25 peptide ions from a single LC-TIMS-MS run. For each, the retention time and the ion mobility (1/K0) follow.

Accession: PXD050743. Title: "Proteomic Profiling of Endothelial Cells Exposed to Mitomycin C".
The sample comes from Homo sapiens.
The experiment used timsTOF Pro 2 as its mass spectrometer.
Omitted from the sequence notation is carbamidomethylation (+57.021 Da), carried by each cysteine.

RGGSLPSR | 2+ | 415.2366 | 6.2 min | 0.814
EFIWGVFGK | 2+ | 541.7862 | 54.3 min | 0.863
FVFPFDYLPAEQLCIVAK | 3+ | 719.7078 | 62.7 min | 0.991
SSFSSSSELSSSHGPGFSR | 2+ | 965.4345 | 19.1 min | 1.220
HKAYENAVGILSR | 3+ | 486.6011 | 19.0 min | 0.786
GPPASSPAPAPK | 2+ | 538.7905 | 8.8 min | 0.864
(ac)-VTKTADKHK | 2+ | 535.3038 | 10.8 min | 0.905
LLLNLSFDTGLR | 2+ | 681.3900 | 57.1 min | 0.987
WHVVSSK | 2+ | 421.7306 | 9.4 min | 0.793
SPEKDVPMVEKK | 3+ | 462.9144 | 9.7 min | 0.760
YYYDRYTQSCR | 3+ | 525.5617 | 12.9 min | 0.835
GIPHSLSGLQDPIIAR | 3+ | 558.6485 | 38.6 min | 0.865
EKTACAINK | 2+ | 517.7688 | 5.9 min | 0.853
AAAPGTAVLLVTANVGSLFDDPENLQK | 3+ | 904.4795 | 62.3 min | 1.161
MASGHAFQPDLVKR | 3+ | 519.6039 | 16.9 min | 0.825
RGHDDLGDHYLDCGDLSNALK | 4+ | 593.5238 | 29.8 min | 0.881
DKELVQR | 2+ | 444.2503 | 11.3 min | 0.791
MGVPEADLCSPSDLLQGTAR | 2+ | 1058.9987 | 47.5 min | 1.200
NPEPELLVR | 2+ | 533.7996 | 26.6 min | 0.868
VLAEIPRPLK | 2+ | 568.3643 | 26.7 min | 0.921
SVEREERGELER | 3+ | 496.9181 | 7.0 min | 0.797
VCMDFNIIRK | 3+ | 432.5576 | 33.1 min | 0.754
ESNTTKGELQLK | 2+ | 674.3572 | 11.1 min | 1.025
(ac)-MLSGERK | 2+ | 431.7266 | 11.9 min | 0.822
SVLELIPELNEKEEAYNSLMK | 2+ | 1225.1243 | 55.8 min | 1.332